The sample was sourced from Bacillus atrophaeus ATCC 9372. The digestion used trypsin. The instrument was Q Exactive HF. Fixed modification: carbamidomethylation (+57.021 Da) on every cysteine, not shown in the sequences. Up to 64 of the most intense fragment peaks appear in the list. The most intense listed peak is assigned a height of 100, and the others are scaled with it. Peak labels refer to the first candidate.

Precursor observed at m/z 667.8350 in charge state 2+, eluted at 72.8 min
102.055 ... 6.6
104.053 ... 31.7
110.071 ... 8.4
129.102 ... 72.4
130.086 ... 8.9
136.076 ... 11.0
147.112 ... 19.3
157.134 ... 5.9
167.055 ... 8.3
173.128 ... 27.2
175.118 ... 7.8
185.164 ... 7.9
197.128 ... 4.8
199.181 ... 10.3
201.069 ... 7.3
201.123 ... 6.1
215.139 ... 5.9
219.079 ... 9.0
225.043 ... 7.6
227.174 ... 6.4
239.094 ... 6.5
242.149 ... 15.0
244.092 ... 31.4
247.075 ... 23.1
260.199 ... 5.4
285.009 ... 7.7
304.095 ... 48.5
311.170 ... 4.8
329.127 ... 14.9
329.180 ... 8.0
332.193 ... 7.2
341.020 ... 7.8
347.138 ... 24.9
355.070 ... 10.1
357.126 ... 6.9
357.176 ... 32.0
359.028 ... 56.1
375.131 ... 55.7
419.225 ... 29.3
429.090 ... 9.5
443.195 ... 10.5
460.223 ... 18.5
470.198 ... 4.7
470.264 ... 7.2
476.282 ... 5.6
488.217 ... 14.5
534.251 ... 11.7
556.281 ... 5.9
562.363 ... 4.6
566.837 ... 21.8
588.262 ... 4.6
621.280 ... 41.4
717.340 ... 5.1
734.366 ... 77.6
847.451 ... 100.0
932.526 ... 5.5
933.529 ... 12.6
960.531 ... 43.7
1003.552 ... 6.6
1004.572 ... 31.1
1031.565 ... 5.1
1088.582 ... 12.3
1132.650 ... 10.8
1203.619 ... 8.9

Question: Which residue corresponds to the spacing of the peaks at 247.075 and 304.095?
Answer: A gap of 57.020 fits glycine (G), residue mass 57.021.

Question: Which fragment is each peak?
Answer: 147.112 [y1], 332.193 [y3], 419.225 [y4], 534.251 [y5], 621.280 [y6], 734.366 [y7], 847.451 [y8], 960.531 [y9], 1031.565 [y10], 1088.582 [y11], 1203.619 [y12], 247.075 [b2], 304.095 [b3], 375.131 [b4], 488.217 [b5], 129.102 [y1-H2O], 130.086 [y1-NH3], 717.340 [y7-NH3], 357.126 [b4-H2O], 470.198 [b5-H2O], 219.079 [a2], 347.138 [a4], 460.223 [a5], 173.128 [int LS-CO], 199.181 [int II-CO], 201.123 [int LS], 227.174 [int II], 242.149 [int GAI], 244.092 [int DGA], 357.176 [int DGAI], 104.053 [Imm-M]

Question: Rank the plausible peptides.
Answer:
* MDGAIILSDSGQK (99%)

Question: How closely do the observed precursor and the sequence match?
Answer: Calculation gives m/z 667.8347, hence an error of +0.5 ppm.

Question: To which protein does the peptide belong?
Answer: DNA integrity scanning protein DisA (disA, A0ABN3ZKN8), residues 76 to 88.

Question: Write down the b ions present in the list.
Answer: b2, b3, b4 and b5.

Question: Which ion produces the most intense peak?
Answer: The signal at m/z 847.451 is annotated y8: the last 8 residues (ILSDSGQK), charge 1+.